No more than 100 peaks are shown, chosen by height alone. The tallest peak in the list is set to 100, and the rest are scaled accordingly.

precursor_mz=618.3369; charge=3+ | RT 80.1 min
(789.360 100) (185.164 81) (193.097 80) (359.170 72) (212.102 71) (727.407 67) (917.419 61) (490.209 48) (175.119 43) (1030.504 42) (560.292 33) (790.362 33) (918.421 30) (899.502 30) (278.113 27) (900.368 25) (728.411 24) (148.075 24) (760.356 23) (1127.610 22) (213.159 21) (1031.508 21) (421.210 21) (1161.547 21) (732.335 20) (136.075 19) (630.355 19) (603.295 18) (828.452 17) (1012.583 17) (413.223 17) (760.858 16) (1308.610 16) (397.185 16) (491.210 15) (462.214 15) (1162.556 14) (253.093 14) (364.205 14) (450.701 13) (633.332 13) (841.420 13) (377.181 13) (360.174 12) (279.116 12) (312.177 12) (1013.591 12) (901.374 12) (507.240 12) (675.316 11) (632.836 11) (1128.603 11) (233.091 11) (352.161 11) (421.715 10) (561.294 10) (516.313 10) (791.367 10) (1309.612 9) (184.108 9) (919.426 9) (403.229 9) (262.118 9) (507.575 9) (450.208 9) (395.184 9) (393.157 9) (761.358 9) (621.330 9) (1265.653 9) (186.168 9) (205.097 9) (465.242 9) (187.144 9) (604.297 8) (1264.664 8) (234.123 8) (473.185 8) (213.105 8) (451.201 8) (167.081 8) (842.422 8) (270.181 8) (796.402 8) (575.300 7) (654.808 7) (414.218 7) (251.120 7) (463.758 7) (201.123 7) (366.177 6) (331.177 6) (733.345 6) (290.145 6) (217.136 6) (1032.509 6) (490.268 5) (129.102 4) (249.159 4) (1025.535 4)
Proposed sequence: [Carbamidomethyl]-YGVIVHDIATPNLIDR (90%)
Formula: C83H133N23O25
Cleavages seen: 14 of 15
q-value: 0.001
Neutral mass: 1851.989 Da
Fragment ions:
175.119 → y1
290.145 → y2
403.229 → y3
516.313 → y4
630.355 → y5
727.407 → y6
364.205 → y6^2
828.452 → y7
899.502 → y8
1012.583 → y9
1127.610 → y10
1264.664 → y11
632.836 → y11^2
278.113 → b2
377.181 → b3
490.268 → b4
841.420 → b7
421.210 → b7^2
1025.535 → b9
359.170 → b3-H2O
193.097 → a1
270.181 → int. GVI
352.161 → int. VHD
366.177 → int. HDI
465.242 → int. IVHD
136.075 → imm(Y)
279.116 → b2 M+1
360.174 → b3-H2O M+1
421.715 → b7^2 M+1
633.332 → y11^2 M+1
728.411 → y6 M+1
842.422 → b7 M+1
1013.591 → y9 M+1

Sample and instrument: Origin (species): Saccharomyces cerevisiae. Sample conditions: strain: S288c (ATCC 204508); material: tryptic digest of whole cells with spiked-in protein digests; spike-in mixture: sample 1. Digest: trypsin. Instrument = Q Exactive; fragmentation = HCD.